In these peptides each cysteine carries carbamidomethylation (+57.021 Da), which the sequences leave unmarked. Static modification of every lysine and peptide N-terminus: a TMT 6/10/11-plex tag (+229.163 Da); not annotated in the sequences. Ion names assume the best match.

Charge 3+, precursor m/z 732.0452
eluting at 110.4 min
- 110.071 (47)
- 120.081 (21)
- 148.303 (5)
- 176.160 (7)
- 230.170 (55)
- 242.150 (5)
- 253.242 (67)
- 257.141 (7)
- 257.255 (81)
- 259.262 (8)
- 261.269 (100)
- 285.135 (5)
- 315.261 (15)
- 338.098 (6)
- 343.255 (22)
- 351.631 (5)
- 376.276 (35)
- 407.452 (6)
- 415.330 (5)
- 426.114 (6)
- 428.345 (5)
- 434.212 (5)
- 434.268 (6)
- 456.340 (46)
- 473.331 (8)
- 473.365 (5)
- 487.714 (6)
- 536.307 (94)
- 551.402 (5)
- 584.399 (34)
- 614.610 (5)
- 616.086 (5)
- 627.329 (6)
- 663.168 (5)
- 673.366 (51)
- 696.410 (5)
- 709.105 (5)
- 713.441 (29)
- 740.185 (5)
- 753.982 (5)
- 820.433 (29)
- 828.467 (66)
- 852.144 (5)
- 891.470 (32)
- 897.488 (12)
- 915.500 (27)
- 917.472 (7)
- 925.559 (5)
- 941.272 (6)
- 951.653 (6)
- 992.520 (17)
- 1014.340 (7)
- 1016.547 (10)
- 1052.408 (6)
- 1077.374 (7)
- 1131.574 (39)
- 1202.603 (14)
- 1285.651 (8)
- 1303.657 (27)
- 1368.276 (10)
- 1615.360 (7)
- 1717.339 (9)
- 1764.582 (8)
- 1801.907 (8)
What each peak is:
immonium H: 110.071
immonium F: 120.081
whole tag: 230.170
LQ internal: 242.150
FH-CO internal: 257.141
FH internal: 285.135
a1: 315.261
b1: 343.255
y1: 376.276
a2: 428.345
b2: 456.340
y2: 536.307
b3: 584.399
y3: 673.366
b4-NH3: 696.410
b4: 713.441
y4: 820.433
b5: 828.467
y5: 891.470
b6-H2O: 897.488
b6: 915.500
y6: 992.520
b7: 1016.547
b8: 1131.574
b9: 1202.603
b10-H2O: 1285.651
b10: 1303.657
ID: ILQEDSTDATAFHCK (almost certain, 99%)
Formula: C89[13C]8H154N22[15N]2O31S
Precursor error: -0.2 ppm
Intensity explained: 62%
Backbone bonds with an ion: 14 of 14
Protein: Signal recognition particle subunit SRP72 (MGAL_10B069153, A0A8B6EM39)
Taxon: Mytilus galloprovincialis
Observed mass: 2193.114 Da

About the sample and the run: This sample is of Mytilus galloprovincialis origin. Proteins were digested with trypsin. Measurements were performed with LTQ Orbitrap Elite as the instrument.